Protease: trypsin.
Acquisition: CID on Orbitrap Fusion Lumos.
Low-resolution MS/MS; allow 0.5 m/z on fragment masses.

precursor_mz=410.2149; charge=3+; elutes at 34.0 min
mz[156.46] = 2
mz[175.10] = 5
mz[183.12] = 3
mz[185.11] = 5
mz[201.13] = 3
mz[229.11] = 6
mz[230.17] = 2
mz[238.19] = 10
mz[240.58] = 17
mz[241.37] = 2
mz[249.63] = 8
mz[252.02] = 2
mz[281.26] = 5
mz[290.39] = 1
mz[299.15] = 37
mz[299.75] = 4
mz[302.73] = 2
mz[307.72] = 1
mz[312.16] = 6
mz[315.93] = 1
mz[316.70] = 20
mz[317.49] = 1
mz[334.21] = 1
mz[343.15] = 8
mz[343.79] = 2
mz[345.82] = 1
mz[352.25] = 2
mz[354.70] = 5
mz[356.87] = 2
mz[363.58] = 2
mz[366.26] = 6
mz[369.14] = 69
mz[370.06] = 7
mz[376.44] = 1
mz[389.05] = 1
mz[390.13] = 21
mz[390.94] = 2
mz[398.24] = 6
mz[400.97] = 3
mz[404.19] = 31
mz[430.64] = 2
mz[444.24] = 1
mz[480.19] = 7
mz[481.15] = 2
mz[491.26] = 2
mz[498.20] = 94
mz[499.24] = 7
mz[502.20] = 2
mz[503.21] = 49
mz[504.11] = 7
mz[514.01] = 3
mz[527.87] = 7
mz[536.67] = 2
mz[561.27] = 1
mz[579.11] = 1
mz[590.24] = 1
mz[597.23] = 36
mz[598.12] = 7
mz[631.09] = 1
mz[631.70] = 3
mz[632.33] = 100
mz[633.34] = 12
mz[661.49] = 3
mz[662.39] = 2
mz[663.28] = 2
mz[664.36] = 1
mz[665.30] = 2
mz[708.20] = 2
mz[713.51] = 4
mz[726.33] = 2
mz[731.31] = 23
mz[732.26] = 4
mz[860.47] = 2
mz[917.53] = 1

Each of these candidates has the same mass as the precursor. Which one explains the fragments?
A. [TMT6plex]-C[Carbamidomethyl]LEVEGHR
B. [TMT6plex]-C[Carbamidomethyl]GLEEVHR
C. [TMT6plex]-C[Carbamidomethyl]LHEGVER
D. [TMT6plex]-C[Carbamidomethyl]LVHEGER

A; [TMT6plex]-C[Carbamidomethyl]LEVEGHR. Counting the matched b and y ions gives 18 for A, 6 for B, 7 for C and 7 for D.

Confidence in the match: 0.99
Ions assigned: 175.10 = y1 | 185.11 = y3++ | 240.58 = y4-H2O++ | 249.63 = y4++ | 299.15 = y5++ | 312.16 = y2 | 316.70 = b3++ | 366.26 = b4++ | 369.14 = y3 | 370.06 = y3 isotope | 390.13 = b1 | 390.94 = b1 isotope | 404.19 = p-H2O+++ | 430.64 = b5++ | 480.19 = y4-H2O | 481.15 = y4-H2O isotope | 498.20 = y4 | 499.24 = y4 isotope | 503.21 = b2 | 504.11 = b2 isotope | 527.87 = b7++ | 597.23 = y5 | 598.12 = y5 isotope | 632.33 = b3 | 633.34 = b3 isotope | 726.33 = y6 | 731.31 = b4 | 732.26 = b4 isotope